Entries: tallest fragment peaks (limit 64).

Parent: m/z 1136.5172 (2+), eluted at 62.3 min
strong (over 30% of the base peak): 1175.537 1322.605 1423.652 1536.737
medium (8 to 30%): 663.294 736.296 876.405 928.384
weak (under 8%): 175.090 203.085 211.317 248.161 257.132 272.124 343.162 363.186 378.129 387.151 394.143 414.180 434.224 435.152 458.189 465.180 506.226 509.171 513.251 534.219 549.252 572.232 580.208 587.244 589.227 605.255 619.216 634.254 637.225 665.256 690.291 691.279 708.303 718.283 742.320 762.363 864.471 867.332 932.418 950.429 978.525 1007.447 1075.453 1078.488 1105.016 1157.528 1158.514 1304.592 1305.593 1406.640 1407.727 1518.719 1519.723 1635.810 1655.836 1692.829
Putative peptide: AMFN(+0.98)DGVLTFPAMNVNDADTK (high)
PTMs: deamidation on N4 | Chemical formula: C98H150N24O34S2 | Monoisotopic mass: 2271.0188 Da | Cleavages seen: 17 of 20 | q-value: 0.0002 | Source protein: Adenosylhomocysteinase (ahcY, P74008) | Species: Synechocystis sp. | Precursor neutral mass: 2271.020 Da
Fragment matches: 175.090 a2, 203.085 b2, 248.161 y2, 272.124 internal DGV, 363.186 y3, 378.129 internal FN(+0.98)D, 387.151 internal N(+0.98)DGV, 394.143 internal MFN(+0.98), 414.180 internal PAMN, 434.224 y4, 435.152 internal FN(+0.98)DG, 465.180 b4, 509.171 internal MFN(+0.98)D, 513.251 internal PAMNV, 549.252 y5, 580.208 b5, 619.216 b6-H2O, 637.225 b6, 663.294 y6, 708.303 a7, 718.283 b7-H2O, 736.296 b7, 762.363 y7, 876.405 y8, 932.418 b9-H2O, 950.429 b9, 1007.447 y9, 1078.488 y10, 1157.528 y11-H2O, 1158.514 y11-NH3, 1175.537 y11, 1304.592 y12-H2O, 1305.593 y12-H2O isotope, 1322.605 y12, 1423.652 y13, 1518.719 y14-H2O, 1519.723 y14-NH3, 1536.737 y14, 1635.810 y15, 1692.829 y16

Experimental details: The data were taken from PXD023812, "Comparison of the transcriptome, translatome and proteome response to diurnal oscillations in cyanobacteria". Sampled organism(s): Synechocystis sp. PCC 6803 substr. GT-I. Experimental condition: strain: PCC 6803 substrain GT-I; material: cells; medium: BG-11; setting: turbidostat photobioreactor, artificial day-night light regime, 7% CO2. Digestion of the proteins employed trypsin. Instrument: Q Exactive HF; fragmentation: HCD.